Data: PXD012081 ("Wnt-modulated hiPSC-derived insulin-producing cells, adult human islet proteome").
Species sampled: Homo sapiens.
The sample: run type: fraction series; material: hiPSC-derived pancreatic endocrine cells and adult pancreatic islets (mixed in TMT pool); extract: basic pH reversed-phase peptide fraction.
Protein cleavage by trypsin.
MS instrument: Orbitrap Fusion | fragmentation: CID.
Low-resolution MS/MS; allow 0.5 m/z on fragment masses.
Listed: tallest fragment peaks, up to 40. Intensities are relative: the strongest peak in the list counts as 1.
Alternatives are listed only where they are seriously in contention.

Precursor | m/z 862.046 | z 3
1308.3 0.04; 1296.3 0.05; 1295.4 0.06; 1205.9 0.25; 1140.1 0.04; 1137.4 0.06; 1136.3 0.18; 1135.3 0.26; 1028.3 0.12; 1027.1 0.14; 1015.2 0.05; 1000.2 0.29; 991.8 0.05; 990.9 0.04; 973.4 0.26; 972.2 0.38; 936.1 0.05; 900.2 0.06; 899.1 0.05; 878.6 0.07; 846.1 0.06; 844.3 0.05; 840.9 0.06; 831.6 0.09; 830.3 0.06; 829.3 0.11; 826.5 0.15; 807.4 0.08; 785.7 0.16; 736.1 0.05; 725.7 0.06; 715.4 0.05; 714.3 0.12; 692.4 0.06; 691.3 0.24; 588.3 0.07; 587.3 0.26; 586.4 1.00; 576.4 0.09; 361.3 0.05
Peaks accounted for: {"361.3": "y2 +WR", "586.4": "y4 +PQ", "714.3": "y5 +Q", "829.3": "y6 +D", "900.2": "y7 +A", "1015.2": "y8 +D", "899.1": "y14^2", "576.4": "b3 +(tmt)-SC(cam)V", "691.3": "b4 +D", "972.2": "b7 +PAL", "1135.3": "b8 +Y", "1295.4": "b9 +C(cam)", "785.7": "b11^2 +NC(cam)", "936.1": "b14^2 +DAD", "1000.2": "b15^2 +Q", "1205.9": "b18^2 +PQW", "990.9": "b15-H2O^2", "587.3": "y4 M+1", "692.4": "b4 M+1", "715.4": "y5 M+1", "830.3": "y6 M+1", "1136.3": "b8 M+1", "1296.3": "b9 M+1"}
Best hit: (tmt)-SC(cam)VDPALYC(cam)NC(cam)DADQPQWR (confidence 0.99)
Monoisotopic mass: 2583.1144 Da | Explained intensity: 73% | Protein's organism: Homo sapiens | Precursor neutral mass: 2583.116 Da